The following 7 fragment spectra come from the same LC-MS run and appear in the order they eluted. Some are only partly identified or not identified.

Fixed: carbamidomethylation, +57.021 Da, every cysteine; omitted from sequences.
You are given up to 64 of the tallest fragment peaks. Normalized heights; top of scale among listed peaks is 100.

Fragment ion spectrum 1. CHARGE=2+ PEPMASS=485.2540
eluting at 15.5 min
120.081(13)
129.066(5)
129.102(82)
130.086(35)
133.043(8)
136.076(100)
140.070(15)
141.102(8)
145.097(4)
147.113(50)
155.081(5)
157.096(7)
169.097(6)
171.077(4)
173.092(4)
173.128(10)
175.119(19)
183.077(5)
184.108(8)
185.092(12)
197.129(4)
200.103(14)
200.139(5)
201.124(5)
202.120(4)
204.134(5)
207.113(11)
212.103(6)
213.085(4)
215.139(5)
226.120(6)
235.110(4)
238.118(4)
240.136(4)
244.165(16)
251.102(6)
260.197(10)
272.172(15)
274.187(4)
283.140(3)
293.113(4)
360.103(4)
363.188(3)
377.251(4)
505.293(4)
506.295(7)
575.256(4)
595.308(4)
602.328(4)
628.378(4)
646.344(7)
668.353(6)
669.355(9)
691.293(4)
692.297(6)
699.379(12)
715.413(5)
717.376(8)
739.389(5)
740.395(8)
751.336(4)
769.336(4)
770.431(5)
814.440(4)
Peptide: QTAYENLK picked at isotope +3 (0.30) or none of these (0.70)
Observed mass: 968.493 Da (M+3 peak)
Identified fragments:
120.081(13) unassigned
129.066(5) unassigned
129.102(82) y1-H2O+
130.086(35) y1-NH3+
133.043(8) unassigned
136.076(100) imm(Y)
140.070(15) unassigned
141.102(8) unassigned
145.097(4) unassigned
147.113(50) y1+
155.081(5) unassigned
157.096(7) unassigned
169.097(6) unassigned
171.077(4) unassigned
173.092(4) unassigned
173.128(10) unassigned
175.119(19) unassigned
183.077(5) unassigned
184.108(8) unassigned
185.092(12) unassigned
197.129(4) unassigned
200.103(14) unassigned
200.139(5) unassigned
201.124(5) unassigned
202.120(4) a2+
204.134(5) unassigned
207.113(11) unassigned
212.103(6) b2-H2O+
213.085(4) b2-NH3+
215.139(5) unassigned
226.120(6) unassigned
235.110(4) unassigned
238.118(4) unassigned
240.136(4) unassigned
244.165(16) unassigned
251.102(6) unassigned
260.197(10) y2+
272.172(15) unassigned
274.187(4) unassigned
283.140(3) b3-H2O+
293.113(4) unassigned
360.103(4) unassigned
363.188(3) unassigned
377.251(4) unassigned
505.293(4) unassigned
506.295(7) unassigned
575.256(4) b5-H2O+
595.308(4) unassigned
602.328(4) unassigned
628.378(4) unassigned
646.344(7) unassigned
668.353(6) unassigned
669.355(9) unassigned
691.293(4) unassigned
692.297(6) unassigned
699.379(12) unassigned
715.413(5) unassigned
717.376(8) unassigned
739.389(5) unassigned
740.395(8) unassigned
751.336(4) unassigned
769.336(4) unassigned
770.431(5) unassigned
814.440(4) unassigned

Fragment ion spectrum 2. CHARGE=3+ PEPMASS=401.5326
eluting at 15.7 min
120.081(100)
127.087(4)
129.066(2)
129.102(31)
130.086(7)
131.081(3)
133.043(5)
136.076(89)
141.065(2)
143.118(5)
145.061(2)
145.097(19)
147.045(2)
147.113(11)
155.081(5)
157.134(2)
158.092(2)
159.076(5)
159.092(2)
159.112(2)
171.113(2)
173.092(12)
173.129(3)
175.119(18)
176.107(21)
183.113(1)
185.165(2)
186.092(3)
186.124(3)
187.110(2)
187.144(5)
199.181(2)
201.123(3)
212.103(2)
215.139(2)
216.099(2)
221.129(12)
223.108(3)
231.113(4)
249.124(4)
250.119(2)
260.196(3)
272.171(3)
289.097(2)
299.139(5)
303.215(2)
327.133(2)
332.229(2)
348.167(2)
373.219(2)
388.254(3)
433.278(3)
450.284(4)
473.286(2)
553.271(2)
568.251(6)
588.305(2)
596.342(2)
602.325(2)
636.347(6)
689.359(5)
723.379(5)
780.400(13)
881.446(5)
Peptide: YYNYYTGKK picked at isotope +3 (0.70) or none of these (0.30)
Observed mass: 1201.576 Da (M+3 peak)
Identified fragments:
120.081(100) unassigned
127.087(4) unassigned
129.066(2) unassigned
129.102(31) y1-H2O+
130.086(7) y1-NH3+
131.081(3) unassigned
133.043(5) unassigned
136.076(89) imm(Y)
141.065(2) unassigned
143.118(5) unassigned
145.061(2) unassigned
145.097(19) unassigned
147.045(2) unassigned
147.113(11) y1+
155.081(5) unassigned
157.134(2) unassigned
158.092(2) unassigned
159.076(5) unassigned
159.092(2) unassigned
159.112(2) unassigned
171.113(2) unassigned
173.092(12) unassigned
173.129(3) unassigned
175.119(18) unassigned
176.107(21) unassigned
183.113(1) unassigned
185.165(2) unassigned
186.092(3) unassigned
186.124(3) unassigned
187.110(2) unassigned
187.144(5) unassigned
199.181(2) unassigned
201.123(3) unassigned
212.103(2) unassigned
215.139(2) unassigned
216.099(2) unassigned
221.129(12) unassigned
223.108(3) unassigned
231.113(4) unassigned
249.124(4) unassigned
250.119(2) unassigned
260.196(3) unassigned
272.171(3) unassigned
289.097(2) unassigned
299.139(5) a2+
303.215(2) unassigned
327.133(2) b2+
332.229(2) y3+
348.167(2) unassigned
373.219(2) unassigned
388.254(3) unassigned
433.278(3) y4+
450.284(4) unassigned
473.286(2) unassigned
553.271(2) unassigned
568.251(6) unassigned
588.305(2) unassigned
596.342(2) y5+
602.325(2) unassigned
636.347(6) unassigned
689.359(5) unassigned
723.379(5) unassigned
780.400(13) unassigned
881.446(5) unassigned

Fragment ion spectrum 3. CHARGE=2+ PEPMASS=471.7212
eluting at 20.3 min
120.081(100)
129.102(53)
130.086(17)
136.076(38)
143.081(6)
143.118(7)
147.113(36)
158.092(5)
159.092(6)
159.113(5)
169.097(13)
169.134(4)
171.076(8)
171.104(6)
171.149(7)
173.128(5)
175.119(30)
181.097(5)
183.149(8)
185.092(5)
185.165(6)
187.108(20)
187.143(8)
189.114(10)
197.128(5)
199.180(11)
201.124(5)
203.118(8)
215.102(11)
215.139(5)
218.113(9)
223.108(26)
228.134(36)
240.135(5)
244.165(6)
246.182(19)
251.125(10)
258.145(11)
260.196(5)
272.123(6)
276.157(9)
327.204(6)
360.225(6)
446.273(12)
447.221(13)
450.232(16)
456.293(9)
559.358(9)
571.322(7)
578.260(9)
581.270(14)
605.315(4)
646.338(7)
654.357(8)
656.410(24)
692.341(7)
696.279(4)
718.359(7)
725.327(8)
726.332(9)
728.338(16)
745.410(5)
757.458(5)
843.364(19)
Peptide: VDFMGNEK picked at isotope +3 (0.99)
Modified residues: none
Bond coverage: 5 of 7
Observed mass: 941.428 Da (M+3 peak)
Identified fragments:
120.081(100) imm(F)
129.102(53) y1-H2O+
130.086(17) y1-NH3+
136.076(38) unassigned
143.081(6) unassigned
143.118(7) unassigned
147.113(36) y1+
158.092(5) unassigned
159.092(6) unassigned
159.113(5) unassigned
169.097(13) unassigned
169.134(4) unassigned
171.076(8) unassigned
171.104(6) unassigned
171.149(7) unassigned
173.128(5) unassigned
175.119(30) unassigned
181.097(5) unassigned
183.149(8) unassigned
185.092(5) unassigned
185.165(6) unassigned
187.108(20) a2+
187.143(8) unassigned
189.114(10) unassigned
197.128(5) unassigned
199.180(11) unassigned
201.124(5) unassigned
203.118(8) unassigned
215.102(11) b2+
215.139(5) unassigned
218.113(9) unassigned
223.108(26) unassigned
228.134(36) unassigned
240.135(5) unassigned
244.165(6) unassigned
246.182(19) unassigned
251.125(10) unassigned
258.145(11) y2-H2O+
260.196(5) unassigned
272.123(6) unassigned
276.157(9) y2+
327.204(6) unassigned
360.225(6) unassigned
446.273(12) unassigned
447.221(13) y4+
450.232(16) unassigned
456.293(9) unassigned
559.358(9) unassigned
571.322(7) unassigned
578.260(9) y5+
581.270(14) unassigned
605.315(4) unassigned
646.338(7) unassigned
654.357(8) unassigned
656.410(24) unassigned
692.341(7) unassigned
696.279(4) unassigned
718.359(7) unassigned
725.327(8) y6+
726.332(9) y6+ 13C
728.338(16) unassigned
745.410(5) unassigned
757.458(5) unassigned
843.364(19) unassigned

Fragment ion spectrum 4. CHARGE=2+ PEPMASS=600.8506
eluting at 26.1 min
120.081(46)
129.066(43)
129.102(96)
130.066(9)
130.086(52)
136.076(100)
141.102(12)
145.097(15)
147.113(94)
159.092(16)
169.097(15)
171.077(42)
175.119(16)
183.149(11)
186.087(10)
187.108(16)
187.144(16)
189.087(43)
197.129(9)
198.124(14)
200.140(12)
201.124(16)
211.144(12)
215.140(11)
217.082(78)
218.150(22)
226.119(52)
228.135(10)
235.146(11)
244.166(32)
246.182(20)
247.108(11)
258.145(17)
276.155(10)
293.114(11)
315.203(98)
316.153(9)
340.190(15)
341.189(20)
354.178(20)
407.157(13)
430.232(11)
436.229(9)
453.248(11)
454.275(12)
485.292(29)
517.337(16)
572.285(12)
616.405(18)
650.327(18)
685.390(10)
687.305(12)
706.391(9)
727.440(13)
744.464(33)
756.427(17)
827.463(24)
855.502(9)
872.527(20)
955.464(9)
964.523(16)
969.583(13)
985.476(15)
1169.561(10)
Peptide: LDPQQVATVVK picked at isotope +3 (0.99)
Modified residues: none
Bond coverage: 7 of 10
Observed mass: 1199.687 Da (M+3 peak)
Identified fragments:
120.081(46) unassigned
129.066(43) unassigned
129.102(96) y1-H2O+
130.066(9) unassigned
130.086(52) y1-NH3+
136.076(100) unassigned
141.102(12) unassigned
145.097(15) unassigned
147.113(94) y1+
159.092(16) unassigned
169.097(15) unassigned
171.077(42) unassigned
175.119(16) unassigned
183.149(11) unassigned
186.087(10) unassigned
187.108(16) unassigned
187.144(16) unassigned
189.087(43) unassigned
197.129(9) unassigned
198.124(14) unassigned
200.140(12) unassigned
201.124(16) a2+
211.144(12) unassigned
215.140(11) unassigned
217.082(78) unassigned
218.150(22) unassigned
226.119(52) unassigned
228.135(10) unassigned
235.146(11) unassigned
244.166(32) unassigned
246.182(20) y2+
247.108(11) unassigned
258.145(17) unassigned
276.155(10) unassigned
293.114(11) unassigned
315.203(98) unassigned
316.153(9) unassigned
340.190(15) unassigned
341.189(20) unassigned
354.178(20) internal PQQ
407.157(13) unassigned
430.232(11) unassigned
436.229(9) unassigned
453.248(11) internal PQQV
454.275(12) unassigned
485.292(29) y9++
517.337(16) y5+
572.285(12) unassigned
616.405(18) y6+
650.327(18) unassigned
685.390(10) unassigned
687.305(12) unassigned
706.391(9) unassigned
727.440(13) y7-NH3+
744.464(33) y7+
756.427(17) unassigned
827.463(24) unassigned
855.502(9) y8-NH3+
872.527(20) y8+
955.464(9) unassigned
964.523(16) unassigned
969.583(13) y9+
985.476(15) unassigned
1169.561(10) unassigned

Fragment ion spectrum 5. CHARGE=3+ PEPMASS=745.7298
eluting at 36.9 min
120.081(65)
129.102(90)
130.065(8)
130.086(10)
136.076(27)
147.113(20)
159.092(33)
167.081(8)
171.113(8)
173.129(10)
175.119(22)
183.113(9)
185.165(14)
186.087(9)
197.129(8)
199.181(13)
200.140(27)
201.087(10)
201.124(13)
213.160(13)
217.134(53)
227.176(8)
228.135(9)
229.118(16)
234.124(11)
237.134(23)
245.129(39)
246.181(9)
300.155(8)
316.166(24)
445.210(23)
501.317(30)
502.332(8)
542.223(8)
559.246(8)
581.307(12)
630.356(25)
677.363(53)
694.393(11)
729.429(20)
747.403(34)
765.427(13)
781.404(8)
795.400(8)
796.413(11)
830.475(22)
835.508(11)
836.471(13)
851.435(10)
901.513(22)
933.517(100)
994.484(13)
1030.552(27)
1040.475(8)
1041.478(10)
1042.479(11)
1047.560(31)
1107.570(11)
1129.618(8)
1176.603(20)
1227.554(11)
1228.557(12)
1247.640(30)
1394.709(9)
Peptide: AKFDELTADLVEATVEPTRK picked at isotope +2 (0.99)
Modified residues: none
Bond coverage: 9 of 19
Observed mass: 2234.168 Da (M+2 peak)
Identified fragments:
120.081(65) imm(F)
129.102(90) y1-H2O+
130.065(8) unassigned
130.086(10) y1-NH3+
136.076(27) unassigned
147.113(20) y1+
159.092(33) unassigned
167.081(8) unassigned
171.113(8) unassigned
173.129(10) unassigned
175.119(22) unassigned
183.113(9) b2-NH3+
185.165(14) unassigned
186.087(9) unassigned
197.129(8) unassigned
199.181(13) unassigned
200.140(27) b2+
201.087(10) unassigned
201.124(13) unassigned
213.160(13) unassigned
217.134(53) unassigned
227.176(8) unassigned
228.135(9) unassigned
229.118(16) unassigned
234.124(11) unassigned
237.134(23) unassigned
245.129(39) unassigned
246.181(9) unassigned
300.155(8) internal ADL
316.166(24) unassigned
445.210(23) b4-NH3+
501.317(30) y4+
502.332(8) unassigned
542.223(8) unassigned
559.246(8) unassigned
581.307(12) unassigned
630.356(25) y5+
677.363(53) unassigned
694.393(11) unassigned
729.429(20) y6+
747.403(34) unassigned
765.427(13) unassigned
781.404(8) unassigned
795.400(8) unassigned
796.413(11) unassigned
830.475(22) y7+
835.508(11) unassigned
836.471(13) unassigned
851.435(10) unassigned
901.513(22) y8+
933.517(100) unassigned
994.484(13) unassigned
1030.552(27) y9+
1040.475(8) unassigned
1041.478(10) unassigned
1042.479(11) unassigned
1047.560(31) unassigned
1107.570(11) unassigned
1129.618(8) y10+
1176.603(20) unassigned
1227.554(11) unassigned
1228.557(12) unassigned
1247.640(30) unassigned
1394.709(9) unassigned

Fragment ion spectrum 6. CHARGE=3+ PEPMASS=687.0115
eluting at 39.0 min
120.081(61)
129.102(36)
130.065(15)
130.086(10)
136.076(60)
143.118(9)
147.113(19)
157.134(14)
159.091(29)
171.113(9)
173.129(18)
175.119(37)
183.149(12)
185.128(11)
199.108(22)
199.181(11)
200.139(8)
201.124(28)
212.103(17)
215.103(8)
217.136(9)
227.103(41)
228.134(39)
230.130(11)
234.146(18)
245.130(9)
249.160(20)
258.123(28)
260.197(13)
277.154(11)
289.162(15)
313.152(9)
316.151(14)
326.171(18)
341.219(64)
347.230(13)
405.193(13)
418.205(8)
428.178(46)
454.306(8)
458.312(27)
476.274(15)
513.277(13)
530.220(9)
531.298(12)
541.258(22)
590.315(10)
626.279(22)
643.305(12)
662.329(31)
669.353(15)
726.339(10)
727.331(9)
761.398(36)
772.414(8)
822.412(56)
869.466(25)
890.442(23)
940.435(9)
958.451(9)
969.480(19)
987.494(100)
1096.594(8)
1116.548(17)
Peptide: QATDNITVDIPEVMIENR picked at isotope +1 (0.99)
Modified residues: none
Bond coverage: 10 of 17
Observed mass: 2058.013 Da (M+1 peak)
Identified fragments:
120.081(61) unassigned
129.102(36) unassigned
130.065(15) unassigned
130.086(10) unassigned
136.076(60) unassigned
143.118(9) unassigned
147.113(19) unassigned
157.134(14) unassigned
159.091(29) unassigned
171.113(9) unassigned
173.129(18) unassigned
175.119(37) y1+
183.149(12) unassigned
185.128(11) unassigned
199.108(22) unassigned
199.181(11) unassigned
200.139(8) unassigned
201.124(28) unassigned
212.103(17) unassigned
215.103(8) unassigned
217.136(9) unassigned
227.103(41) unassigned
228.134(39) unassigned
230.130(11) unassigned
234.146(18) unassigned
245.130(9) unassigned
249.160(20) unassigned
258.123(28) unassigned
260.197(13) unassigned
277.154(11) unassigned
289.162(15) y2+
313.152(9) unassigned
316.151(14) internal TVD
326.171(18) internal DIP
341.219(64) unassigned
347.230(13) unassigned
405.193(13) unassigned
418.205(8) y3+
428.178(46) unassigned
454.306(8) unassigned
458.312(27) unassigned
476.274(15) unassigned
513.277(13) y4-H2O+
530.220(9) b5+
531.298(12) unassigned
541.258(22) unassigned
590.315(10) unassigned
626.279(22) b6-NH3+
643.305(12) b6+
662.329(31) y5+
669.353(15) unassigned
726.339(10) b7-H2O+
727.331(9) b7-NH3+
761.398(36) y6+
772.414(8) unassigned
822.412(56) unassigned
869.466(25) unassigned
890.442(23) y7+
940.435(9) b9-H2O+
958.451(9) b9+
969.480(19) y8-H2O+
987.494(100) y8+
1096.594(8) unassigned
1116.548(17) unassigned

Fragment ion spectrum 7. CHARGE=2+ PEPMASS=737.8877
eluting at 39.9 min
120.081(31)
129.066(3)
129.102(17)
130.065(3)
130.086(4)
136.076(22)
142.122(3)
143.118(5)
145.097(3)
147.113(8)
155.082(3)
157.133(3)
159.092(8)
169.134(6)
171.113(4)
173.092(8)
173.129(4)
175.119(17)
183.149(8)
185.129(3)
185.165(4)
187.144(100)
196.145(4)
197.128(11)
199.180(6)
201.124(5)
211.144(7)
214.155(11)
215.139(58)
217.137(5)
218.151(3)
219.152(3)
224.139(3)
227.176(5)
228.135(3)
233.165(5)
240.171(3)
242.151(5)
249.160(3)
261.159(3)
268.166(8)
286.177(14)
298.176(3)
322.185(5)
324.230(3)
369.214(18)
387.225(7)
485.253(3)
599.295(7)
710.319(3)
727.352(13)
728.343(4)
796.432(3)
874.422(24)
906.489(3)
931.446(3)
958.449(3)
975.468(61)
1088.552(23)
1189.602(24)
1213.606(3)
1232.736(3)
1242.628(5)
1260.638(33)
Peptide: TLATITFQNYFR (0.99)
Modified residues: none
Precursor error: -0.5 ppm
Bond coverage: 10 of 11
Observed mass: 1473.761 Da
Identified fragments:
120.081(31) imm(F)
129.066(3) unassigned
129.102(17) unassigned
130.065(3) unassigned
130.086(4) unassigned
136.076(22) imm(Y)
142.122(3) unassigned
143.118(5) unassigned
145.097(3) internal AT-CO
147.113(8) unassigned
155.082(3) internal AT-H2O
157.133(3) internal LA-CO
159.092(8) unassigned
169.134(6) unassigned
171.113(4) unassigned
173.092(8) internal AT
173.129(4) unassigned
175.119(17) y1+
183.149(8) unassigned
185.129(3) internal LA
185.165(4) unassigned
187.144(100) a2+
196.145(4) unassigned
197.128(11) b2-H2O+
199.180(6) unassigned
201.124(5) unassigned
211.144(7) unassigned
214.155(11) unassigned
215.139(58) b2+
217.137(5) unassigned
218.151(3) unassigned
219.152(3) unassigned
224.139(3) unassigned
227.176(5) unassigned
228.135(3) unassigned
233.165(5) unassigned
240.171(3) unassigned
242.151(5) unassigned
249.160(3) unassigned
261.159(3) unassigned
268.166(8) b3-H2O+
286.177(14) b3+
298.176(3) unassigned
322.185(5) y2+
324.230(3) unassigned
369.214(18) b4-H2O+
387.225(7) b4+
485.253(3) y3+
599.295(7) y4+
710.319(3) y5-NH3+
727.352(13) y5+
728.343(4) unassigned
796.432(3) unassigned
874.422(24) y6+
906.489(3) unassigned
931.446(3) unassigned
958.449(3) y7-NH3+
975.468(61) y7+
1088.552(23) y8+
1189.602(24) y9+
1213.606(3) unassigned
1232.736(3) unassigned
1242.628(5) y10-H2O+
1260.638(33) y10+

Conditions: The proteins underwent trypsin digestion. Fragmentation was carried out by HCD, with Q Exactive HF as the instrument.